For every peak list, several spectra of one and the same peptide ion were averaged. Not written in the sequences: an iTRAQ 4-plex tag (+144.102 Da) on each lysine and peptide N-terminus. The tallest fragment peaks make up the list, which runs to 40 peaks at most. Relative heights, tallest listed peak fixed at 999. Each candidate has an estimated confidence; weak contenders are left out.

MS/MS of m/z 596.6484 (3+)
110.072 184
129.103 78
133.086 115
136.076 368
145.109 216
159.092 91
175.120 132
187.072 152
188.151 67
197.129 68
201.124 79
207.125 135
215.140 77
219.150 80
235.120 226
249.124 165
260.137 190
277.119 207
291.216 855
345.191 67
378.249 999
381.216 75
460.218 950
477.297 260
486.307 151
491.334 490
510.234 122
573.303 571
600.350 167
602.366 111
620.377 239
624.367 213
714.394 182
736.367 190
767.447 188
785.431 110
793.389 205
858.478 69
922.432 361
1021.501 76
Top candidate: AEDIYGEVFEISK (0.99)
Mods: only the fixed ones
Formula: C76[13C]6H126N16[15N]2O26
Calculated monoisotopic mass: 1786.9233 Da
Cleavages seen: 11 of 12
Residues whose order the peaks leave open: A1-E2
Peak labels: 291.216 = y1, 378.249 = y2, 491.334 = y3, 620.377 = y4, 767.447 = y5, 345.191 = b2, 460.218 = b3, 573.303 = b4, 736.367 = b5, 793.389 = b6, 922.432 = b7, 1021.501 = b8, 602.366 = y4-H2O, 188.151 = a1, 187.072 = int. GE, 201.124 = int. IS, 249.124 = int. FE-CO, 277.119 = int. FE, 136.076 = immonium Y, 145.109 = tag ion

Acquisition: Material from Plasmodium falciparum was analysed. The peptide ions were fragmented by HCD.